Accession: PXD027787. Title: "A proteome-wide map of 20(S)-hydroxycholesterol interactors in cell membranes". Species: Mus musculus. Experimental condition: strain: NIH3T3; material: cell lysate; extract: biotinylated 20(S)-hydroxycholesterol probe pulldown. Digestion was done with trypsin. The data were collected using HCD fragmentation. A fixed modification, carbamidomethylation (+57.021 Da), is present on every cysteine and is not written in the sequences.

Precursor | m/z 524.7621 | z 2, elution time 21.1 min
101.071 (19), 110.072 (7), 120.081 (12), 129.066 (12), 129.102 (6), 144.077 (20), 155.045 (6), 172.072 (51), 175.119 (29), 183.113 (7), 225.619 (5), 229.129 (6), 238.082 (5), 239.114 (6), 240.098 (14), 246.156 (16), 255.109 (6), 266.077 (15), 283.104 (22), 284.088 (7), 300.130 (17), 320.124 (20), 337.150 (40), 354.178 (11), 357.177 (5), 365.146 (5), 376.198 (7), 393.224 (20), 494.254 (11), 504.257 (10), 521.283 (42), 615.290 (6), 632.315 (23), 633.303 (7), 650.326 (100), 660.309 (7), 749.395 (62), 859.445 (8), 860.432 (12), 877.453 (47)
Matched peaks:
175.119 → y(1)
246.156 → y(2)
393.224 → y(3)
521.283 → y(4)
650.326 → y(5)
749.395 → y(6)
877.453 → y(7)
172.072 → b(1)
300.130 → b(2)
229.129 → y(2)-NH3
376.198 → y(3)-NH3
504.257 → y(4)-NH3
632.315 → y(5)-H2O
633.303 → y(5)-NH3
859.445 → y(7)-H2O
860.432 → y(7)-NH3
283.104 → b(2)-NH3
144.077 → a(1)
357.177 → internal QVE
101.071 → imm Q
120.081 → imm F
Putative peptide: (carb)-QQVEQFAR (0.90)
PTMs: carbamylation on the N-terminus
Elemental formula: C44H69N15O15
Precursor mass error: -0.1 ppm
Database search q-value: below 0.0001
Source protein: Serine hydroxymethyltransferase, mitochondrial (Shmt2, Q9CZN7)
Residues: 487-494
Precursor neutral mass: 1047.510 Da